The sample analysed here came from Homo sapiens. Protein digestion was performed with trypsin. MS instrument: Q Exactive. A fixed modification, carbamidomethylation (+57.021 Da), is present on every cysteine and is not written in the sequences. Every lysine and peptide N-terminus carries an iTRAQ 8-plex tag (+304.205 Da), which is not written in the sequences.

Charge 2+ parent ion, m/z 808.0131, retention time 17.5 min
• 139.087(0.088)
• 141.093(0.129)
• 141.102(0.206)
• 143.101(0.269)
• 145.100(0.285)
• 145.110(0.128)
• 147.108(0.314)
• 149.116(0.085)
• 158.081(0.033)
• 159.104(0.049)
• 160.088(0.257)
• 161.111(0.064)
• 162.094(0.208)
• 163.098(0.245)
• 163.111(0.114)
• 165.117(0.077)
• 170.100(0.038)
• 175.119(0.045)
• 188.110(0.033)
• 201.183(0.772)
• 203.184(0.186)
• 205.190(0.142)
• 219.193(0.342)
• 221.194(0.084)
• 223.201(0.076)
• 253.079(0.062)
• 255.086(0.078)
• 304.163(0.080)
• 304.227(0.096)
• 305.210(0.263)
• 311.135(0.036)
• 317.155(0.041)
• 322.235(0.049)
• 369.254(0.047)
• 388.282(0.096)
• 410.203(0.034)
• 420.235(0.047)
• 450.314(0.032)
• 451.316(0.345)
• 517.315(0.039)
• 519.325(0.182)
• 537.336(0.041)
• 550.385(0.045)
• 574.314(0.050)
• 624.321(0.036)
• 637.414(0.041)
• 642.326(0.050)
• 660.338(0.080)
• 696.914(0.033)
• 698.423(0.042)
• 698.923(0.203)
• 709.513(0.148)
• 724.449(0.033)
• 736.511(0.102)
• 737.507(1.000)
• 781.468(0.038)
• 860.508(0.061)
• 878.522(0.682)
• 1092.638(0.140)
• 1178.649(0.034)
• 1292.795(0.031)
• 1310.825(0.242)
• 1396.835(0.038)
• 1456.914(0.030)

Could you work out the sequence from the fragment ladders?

Neutral precursor mass: 1614.012 Da, from m/z 808.0131 at charge 2+.

From a start of water plus a proton (19.018), the y ions read from the C-terminal end:
y1 451.316: +432.298 = K(+304.21)
y2 550.385: +99.069 = V
y3 637.414: +87.029 = S
y4 724.449: +87.035 = S
y5 781.468: +57.019 = G
y6 878.522: +97.054 = P
From the last y ion to the intact peptide (MH+): 736.50 = K(+304.21) with the terminal +304.21

Matched peptide: KPGSSVK. Calculated mass: 1614.023 Da.

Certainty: 99%
Fragment matches:
m/z 305.210: intact tag
m/z 451.316: y1
m/z 550.385: y2
m/z 637.414: y3
m/z 709.513: a1
m/z 724.449: y4
m/z 737.507: b1
m/z 781.468: y5
m/z 860.508: y6-H2O
m/z 878.522: y6